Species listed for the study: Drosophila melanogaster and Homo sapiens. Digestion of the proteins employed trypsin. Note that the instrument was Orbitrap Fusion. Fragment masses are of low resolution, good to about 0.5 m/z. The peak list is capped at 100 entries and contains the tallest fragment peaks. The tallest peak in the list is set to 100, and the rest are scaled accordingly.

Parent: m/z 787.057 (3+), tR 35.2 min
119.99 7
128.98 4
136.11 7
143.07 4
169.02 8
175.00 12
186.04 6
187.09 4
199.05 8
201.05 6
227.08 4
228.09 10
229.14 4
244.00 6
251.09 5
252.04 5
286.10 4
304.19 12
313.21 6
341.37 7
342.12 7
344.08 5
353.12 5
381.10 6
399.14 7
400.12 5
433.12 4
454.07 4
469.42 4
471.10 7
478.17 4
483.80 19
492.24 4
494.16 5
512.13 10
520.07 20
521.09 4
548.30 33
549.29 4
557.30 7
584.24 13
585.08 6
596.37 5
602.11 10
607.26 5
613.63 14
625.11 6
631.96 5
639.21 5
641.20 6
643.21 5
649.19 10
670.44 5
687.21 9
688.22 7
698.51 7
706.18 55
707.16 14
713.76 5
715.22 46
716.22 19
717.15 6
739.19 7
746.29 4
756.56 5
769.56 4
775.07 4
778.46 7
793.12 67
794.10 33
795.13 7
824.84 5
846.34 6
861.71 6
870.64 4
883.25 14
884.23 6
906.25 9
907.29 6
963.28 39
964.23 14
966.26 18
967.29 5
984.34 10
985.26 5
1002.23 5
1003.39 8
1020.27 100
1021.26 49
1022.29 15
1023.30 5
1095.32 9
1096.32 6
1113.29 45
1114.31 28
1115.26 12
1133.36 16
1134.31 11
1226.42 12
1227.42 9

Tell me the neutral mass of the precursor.
Subtract 1.00728 from the m/z and multiply the result by 3: 2358.149 Da.

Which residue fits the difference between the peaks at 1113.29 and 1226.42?
The distance between the peaks is 113.13, which fits the residue mass of leucine or isoleucine (L/I), 113.08.

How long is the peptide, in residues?
Residues: 22.

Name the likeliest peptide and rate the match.
- MPLMEIPATELIGGISGESEER (0.99)

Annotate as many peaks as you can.
| m/z | ion |
|---|---|
| 1020.27 | y10 |
| 793.12 | y7 |
| 706.18 | y6 |
| 1021.26 | y10 iso1 |
| 715.22 | b6 |
| 1113.29 | b10 |
| 963.28 | y9 |
| 794.10 | y7 iso1 |
| 520.07 | y4 |
| 716.22 | b6 iso1 |
| 966.26 | b9-H2O |
| 1133.36 | y11 |
| 964.23 | y9 iso1 |
| 613.63 | b11 2+ |
| 707.16 | y6 iso1 |
| 883.25 | b8 |
| 1226.42 | b11 |
| 175.00 | y1 |
| 304.19 | y2 |
| 1134.31 | y11 iso1 |
| 984.34 | b9 |
| 649.19 | y5 |
| 602.11 | b5 |
| 687.21 | a6 |
| 1095.32 | b10-H2O |
| 906.25 | y8 |
| 1227.42 | b11 iso1 |
| 907.29 | y8 iso1 |
| 884.23 | b8 iso1 |
| 1096.32 | b10-H2O iso1 |
| 985.26 | b9 iso1 |
| 967.29 | b9-H2O iso1 |
| 521.09 | y4 iso1 |
| 433.12 | y3 |

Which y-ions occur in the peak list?
y1, y2, y3, y4, y5, y6, y7, y8, y9, y10 and y11.